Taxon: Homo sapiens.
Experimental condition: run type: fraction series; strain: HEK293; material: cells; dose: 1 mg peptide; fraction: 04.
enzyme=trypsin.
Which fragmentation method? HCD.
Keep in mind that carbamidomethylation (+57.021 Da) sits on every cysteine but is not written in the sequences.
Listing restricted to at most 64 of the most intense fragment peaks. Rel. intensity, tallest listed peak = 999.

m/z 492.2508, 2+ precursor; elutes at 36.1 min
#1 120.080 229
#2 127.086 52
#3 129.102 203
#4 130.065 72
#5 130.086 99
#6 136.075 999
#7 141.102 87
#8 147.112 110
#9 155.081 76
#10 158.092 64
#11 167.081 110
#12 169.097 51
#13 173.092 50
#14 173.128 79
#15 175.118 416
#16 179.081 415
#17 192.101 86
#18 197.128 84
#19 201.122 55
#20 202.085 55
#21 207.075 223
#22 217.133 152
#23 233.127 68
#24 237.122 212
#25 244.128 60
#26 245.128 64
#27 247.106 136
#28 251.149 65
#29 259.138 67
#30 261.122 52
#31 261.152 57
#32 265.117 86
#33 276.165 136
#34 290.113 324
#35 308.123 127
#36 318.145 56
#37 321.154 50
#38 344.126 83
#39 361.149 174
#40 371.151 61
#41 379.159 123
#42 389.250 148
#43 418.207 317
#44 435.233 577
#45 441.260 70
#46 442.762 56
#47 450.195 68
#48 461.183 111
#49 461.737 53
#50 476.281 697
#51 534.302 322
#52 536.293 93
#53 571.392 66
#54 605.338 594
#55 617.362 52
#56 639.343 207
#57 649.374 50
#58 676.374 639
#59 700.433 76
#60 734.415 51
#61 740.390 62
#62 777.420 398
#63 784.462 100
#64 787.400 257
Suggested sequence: [Carbamyl]-YTAAVPYR, 0.99
Chemical formula: C45H66N12O13
Theoretical neutral mass: 982.4872 Da
Mass error: -0.2 ppm
Matched intensity: 58%
Bond coverage: 6 of 7
Protein match: 7-dehydrocholesterol reductase (DHCR7, Q9UBM7)
Residues whose order the peaks leave open: P6-Y7
Fragment matches: Y immonium = 136.08, int. TA-H2O = 155.08, y1-NH3 = 158.09, int. TA = 173.09, y1 = 175.12, a1 = 179.08, int. VP = 197.13, b1 = 207.08, int. PY-CO = 233.13, int. TAA = 244.13, y4-NH3++ = 259.14, int. PY = 261.12, b2-H2O = 290.11, b2 = 308.12, y2-NH3 = 321.15, b3-H2O = 361.15, b3 = 379.16, y3-NH3 = 418.21, y3 = 435.23, b4 = 450.20, y4 = 534.30, y5 = 605.34, y6 = 676.37, y7 = 777.42